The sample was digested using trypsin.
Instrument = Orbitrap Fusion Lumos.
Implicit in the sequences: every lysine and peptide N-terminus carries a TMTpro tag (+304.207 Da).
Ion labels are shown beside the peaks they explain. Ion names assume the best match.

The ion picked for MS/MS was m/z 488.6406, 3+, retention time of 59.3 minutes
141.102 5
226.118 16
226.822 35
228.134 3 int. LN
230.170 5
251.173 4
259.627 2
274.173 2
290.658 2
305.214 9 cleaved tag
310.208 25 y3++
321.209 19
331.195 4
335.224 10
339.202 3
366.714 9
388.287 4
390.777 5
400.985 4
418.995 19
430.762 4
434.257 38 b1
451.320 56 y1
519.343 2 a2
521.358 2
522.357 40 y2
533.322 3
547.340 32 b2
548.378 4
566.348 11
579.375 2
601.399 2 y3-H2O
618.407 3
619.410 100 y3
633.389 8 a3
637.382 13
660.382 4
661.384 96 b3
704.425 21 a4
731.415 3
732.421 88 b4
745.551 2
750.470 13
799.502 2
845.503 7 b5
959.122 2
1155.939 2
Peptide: ELNAIPAK - confident
Chemical formula: C54[13C]14H116N12[15N]4O18 | Backbone bonds with an ion: 7 of 7 | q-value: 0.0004 | Order not fixed by the main ion series: none